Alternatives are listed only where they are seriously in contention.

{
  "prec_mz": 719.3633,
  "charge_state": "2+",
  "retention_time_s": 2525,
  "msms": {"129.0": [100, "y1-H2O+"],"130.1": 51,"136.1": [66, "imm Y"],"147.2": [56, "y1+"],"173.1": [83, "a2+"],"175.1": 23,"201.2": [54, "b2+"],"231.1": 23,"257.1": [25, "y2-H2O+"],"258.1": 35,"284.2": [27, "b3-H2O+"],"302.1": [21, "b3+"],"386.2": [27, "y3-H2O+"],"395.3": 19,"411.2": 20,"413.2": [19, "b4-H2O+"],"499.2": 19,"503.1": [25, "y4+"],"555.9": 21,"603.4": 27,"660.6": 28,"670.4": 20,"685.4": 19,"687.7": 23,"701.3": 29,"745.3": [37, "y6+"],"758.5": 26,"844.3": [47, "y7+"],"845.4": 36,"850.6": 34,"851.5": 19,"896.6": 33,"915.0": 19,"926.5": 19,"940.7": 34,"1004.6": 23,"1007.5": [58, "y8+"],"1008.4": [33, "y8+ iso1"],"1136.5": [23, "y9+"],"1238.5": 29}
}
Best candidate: SLTEYVQNVEQK
Match probability: 99%
Mods: none | Elemental formula: C62H100N16O23 | Precursor mass error: -1.9 ppm | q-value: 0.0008

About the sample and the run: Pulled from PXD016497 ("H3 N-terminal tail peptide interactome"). The sample under study is from Xenopus laevis. Sample conditions: material: egg extract; extract: biotinylated H3.3 N-terminal tail peptide pull-down, streptavidin beads. Enzyme: trypsin. Recorded with HCD fragmentation (instrument: Orbitrap Fusion). The fragment scans are low resolution (about ±0.5 m/z).